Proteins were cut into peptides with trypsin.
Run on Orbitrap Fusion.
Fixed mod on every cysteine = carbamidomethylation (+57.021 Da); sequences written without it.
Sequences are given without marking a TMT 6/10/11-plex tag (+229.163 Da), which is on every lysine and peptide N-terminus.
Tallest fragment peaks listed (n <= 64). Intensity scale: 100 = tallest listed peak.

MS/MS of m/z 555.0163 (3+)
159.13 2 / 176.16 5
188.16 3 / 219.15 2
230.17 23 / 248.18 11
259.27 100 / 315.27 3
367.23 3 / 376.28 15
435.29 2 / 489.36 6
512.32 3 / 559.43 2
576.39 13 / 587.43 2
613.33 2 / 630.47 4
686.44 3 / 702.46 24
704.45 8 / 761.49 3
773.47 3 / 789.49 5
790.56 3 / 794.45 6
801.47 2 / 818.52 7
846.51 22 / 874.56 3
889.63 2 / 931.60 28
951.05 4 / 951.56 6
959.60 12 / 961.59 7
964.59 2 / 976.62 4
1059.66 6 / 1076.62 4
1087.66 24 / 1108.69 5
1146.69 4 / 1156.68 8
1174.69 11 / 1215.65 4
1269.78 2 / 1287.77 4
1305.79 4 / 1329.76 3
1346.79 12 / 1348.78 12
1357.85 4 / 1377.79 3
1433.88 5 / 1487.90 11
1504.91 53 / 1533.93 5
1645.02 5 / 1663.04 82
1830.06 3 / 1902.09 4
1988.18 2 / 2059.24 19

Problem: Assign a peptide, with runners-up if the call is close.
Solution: KDSGIQSLK (confident)

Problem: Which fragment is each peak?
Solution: tag ion = 230.17 | y1 = 376.28 | y2 = 489.36 | a1 = 559.43 | y3 = 576.39 | b1 = 587.43 | y4-H2O = 686.44 | b2 = 702.46 | y4 = 704.45 | a3 = 761.49 | b3 = 789.49 | a4 = 818.52 | b4 = 846.51 | y6 = 874.56 | a5 = 931.60 | b5 = 959.60 | y7 = 961.59 | a6 = 1059.66 | y8 = 1076.62 | b6 = 1087.66 | a7 = 1146.69 | b7-H2O = 1156.68 | b7 = 1174.69 | b8 = 1287.77 | p = 1663.04